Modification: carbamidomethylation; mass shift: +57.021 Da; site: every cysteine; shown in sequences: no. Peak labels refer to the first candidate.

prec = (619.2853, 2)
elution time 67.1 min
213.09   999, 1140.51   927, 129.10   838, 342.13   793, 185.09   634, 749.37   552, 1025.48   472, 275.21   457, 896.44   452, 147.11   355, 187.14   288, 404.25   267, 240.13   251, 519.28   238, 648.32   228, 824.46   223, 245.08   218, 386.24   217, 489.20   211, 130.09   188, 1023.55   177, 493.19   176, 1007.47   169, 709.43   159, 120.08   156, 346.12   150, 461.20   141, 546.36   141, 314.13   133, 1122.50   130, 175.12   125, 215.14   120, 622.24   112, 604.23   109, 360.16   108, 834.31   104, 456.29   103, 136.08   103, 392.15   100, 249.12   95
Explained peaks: {"120.08": "immonium F", "129.10": "y1-H2O", "130.09": "y1-NH3", "147.11": "y1", "185.09": "a2", "213.09": "b2", "245.08": "DE internal", "249.12": "FT internal", "275.21": "y2", "314.13": "a3", "342.13": "b3", "346.12": "TED internal", "386.24": "y3-H2O", "392.15": "DEF internal", "404.25": "y3", "461.20": "a4", "489.20": "b4", "493.19": "DEFT internal", "519.28": "y4", "648.32": "y5", "749.37": "y6", "834.31": "b7", "896.44": "y7", "1007.47": "y8-H2O", "1025.48": "y8", "1122.50": "y9-H2O", "1140.51": "y9"}
Suggested sequence: PDEFTEDEKK (prob. 0.99)
Monoisotopic mass: 1236.5510 Da | Precursor error: +4.1 ppm

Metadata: Sample: Homo sapiens. Experimental condition: clinical group: histologically normal; time: adult; material: CD8+ T cells; extract: basic reversed-phase peptide fractionation; method: basic reversed-phase fractionation, LTQ Orbitrap Elite; fraction: 05. Precursor fragmentation: HCD.